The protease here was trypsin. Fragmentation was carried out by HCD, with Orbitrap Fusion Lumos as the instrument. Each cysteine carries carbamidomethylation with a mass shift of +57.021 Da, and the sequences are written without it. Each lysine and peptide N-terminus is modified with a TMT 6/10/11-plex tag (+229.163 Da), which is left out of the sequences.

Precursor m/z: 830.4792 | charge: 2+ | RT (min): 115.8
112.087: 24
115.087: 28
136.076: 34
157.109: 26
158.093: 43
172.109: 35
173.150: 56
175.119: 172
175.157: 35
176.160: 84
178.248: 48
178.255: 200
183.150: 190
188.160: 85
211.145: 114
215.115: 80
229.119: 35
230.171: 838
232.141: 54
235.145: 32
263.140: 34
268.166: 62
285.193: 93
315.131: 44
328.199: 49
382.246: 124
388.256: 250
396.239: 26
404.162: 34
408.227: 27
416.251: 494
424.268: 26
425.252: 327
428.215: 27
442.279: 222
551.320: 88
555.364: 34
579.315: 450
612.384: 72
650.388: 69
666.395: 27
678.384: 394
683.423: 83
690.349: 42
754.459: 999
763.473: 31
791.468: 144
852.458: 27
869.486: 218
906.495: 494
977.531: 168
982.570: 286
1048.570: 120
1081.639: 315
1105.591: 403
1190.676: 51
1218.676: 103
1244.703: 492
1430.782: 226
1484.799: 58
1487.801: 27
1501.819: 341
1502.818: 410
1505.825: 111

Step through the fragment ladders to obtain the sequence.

In neutral form, the 2+ precursor at m/z 830.4792 has a mass of 1658.944 Da.

y series (read from the C-terminus; start 19.018, water plus a proton):
y1 175.119: +156.101 = R
y2 232.141: +57.022 = G
y4 442.279: +210.138 = a gap, perhaps L/I + P
y5 555.364: +113.085 = L/I
y6 612.384: +57.020 = G
y7 683.423: +71.039 = A
y8 754.459: +71.036 = A
y9 869.486: +115.027 = D
y10 982.570: +113.084 = L/I
y11 1081.639: +99.069 = V
y12 1244.703: +163.064 = Y
What is left from the last y ion to MH+: 415.25 = W with the terminal +229.16

b fragments, read from the N-terminus, starting with one proton (1.007):
b1 416.251: +415.244 = W with the terminal +229.16
b2 579.315: +163.064 = Y
b3 678.384: +99.069 = V
b4 791.468: +113.084 = L/I
b5 906.495: +115.027 = D
b6 977.531: +71.036 = A
b7 1048.570: +71.039 = A
b8 1105.591: +57.021 = G
b9 1218.676: +113.085 = L/I

Sequence with mass gaps: WYVLDAAGL(210.138 Da)GR. Each L may be isoleucine.

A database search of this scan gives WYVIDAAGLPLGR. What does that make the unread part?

Gap 210.138 -> PL (210.137)
The whole peptide comes to 1658.935 Da, against 1658.944 measured.

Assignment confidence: 99%
Explained peaks: y1 +R 175.119, y2 +G 232.141, y4 +PL 442.279, y5 +L 555.364, y6 +G 612.384, y7 +A 683.423, y8 +A 754.459, y9 +D 869.486, y10 +I 982.570, y11 +V 1081.639, y12 +Y 1244.703, b1 +W 416.251, b2 +Y 579.315, b3 +V 678.384, b4 +I 791.468, b5 +D 906.495, b6 +A 977.531, b7 +A 1048.570, b8 +G 1105.591, b9 +L 1218.676, y1-H2O 157.109, y1-NH3 158.093, y2-NH3 215.115, y3-NH3 328.199, y4-H2O 424.268, y4-NH3 425.252, y7-NH3 666.395, y9-NH3 852.458, a1 388.256, a2 551.320, a3 650.388, a4 763.473, a9 1190.676, internal-LP-CO 183.150, internal-LP 211.145, internal-ID 229.119, internal-YV-CO 235.145, internal-YV 263.140, internal-GLP 268.166, internal-DAAG 315.131, imm R-NH3 112.087, imm Y 136.076, whole tag 230.171